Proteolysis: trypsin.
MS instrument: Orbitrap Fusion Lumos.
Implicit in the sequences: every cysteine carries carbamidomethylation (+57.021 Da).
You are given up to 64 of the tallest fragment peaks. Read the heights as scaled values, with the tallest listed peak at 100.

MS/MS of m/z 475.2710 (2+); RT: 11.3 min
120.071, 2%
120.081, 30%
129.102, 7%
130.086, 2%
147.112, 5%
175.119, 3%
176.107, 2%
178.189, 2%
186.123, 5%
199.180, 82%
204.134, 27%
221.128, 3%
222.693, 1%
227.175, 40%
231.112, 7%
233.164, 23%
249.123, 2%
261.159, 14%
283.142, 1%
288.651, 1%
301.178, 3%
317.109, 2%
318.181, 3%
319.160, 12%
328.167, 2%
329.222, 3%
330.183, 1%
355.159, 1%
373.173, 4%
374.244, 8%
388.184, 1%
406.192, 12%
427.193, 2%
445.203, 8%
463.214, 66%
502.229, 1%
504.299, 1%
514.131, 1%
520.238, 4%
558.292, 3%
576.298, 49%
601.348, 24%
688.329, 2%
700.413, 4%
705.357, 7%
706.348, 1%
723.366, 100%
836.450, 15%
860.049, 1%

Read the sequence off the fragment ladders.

The neutral mass calculated from the precursor m/z 475.2710 and charge 2+ is 948.527 Da.

y ions read from the C-terminal end; the starting point is water plus a proton (19.018):
y1 147.112: +128.094 = K
y2 204.134: +57.022 = G
y3 319.160: +115.026 = D
y4 406.192: +87.032 = S
y5 463.214: +57.022 = G
y6 576.298: +113.084 = L/I
y7 723.366: +147.068 = F
y8 836.450: +113.084 = L/I
Intact peptide (MH+) less the final y ion: 113.08 = L/I

b ions: N-terminus first, starting mass one proton (1.007):
b2 227.175: +226.168 = a mass that would fit L/I + L/I
b3 374.244: +147.069 = F

Spectrum assigned to LLFLGSDGK (calc. 948.528 Da). The masses do not tell L from I, so that choice is not read from the ladders.

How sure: near certain
Identified fragments: y1 (147.112) | y2 (204.134) | y3 (319.160) | y4 (406.192) | y5 (463.214) | y6 (576.298) | y6++ (288.651) | y7 (723.366) | y8 (836.450) | b2 (227.175) | b3 (374.244) | y1-H2O (129.102) | y1-NH3 (130.086) | y2-H2O (186.123) | y4-H2O (388.184) | y5-H2O (445.203) | y6-H2O (558.292) | y7-H2O (705.357) | a2 (199.180) | LF-CO internal (233.164) | LF internal (261.159) | GSDG internal (317.109) | FLG internal (318.181) | LGSD internal (373.173) | immonium F (120.081)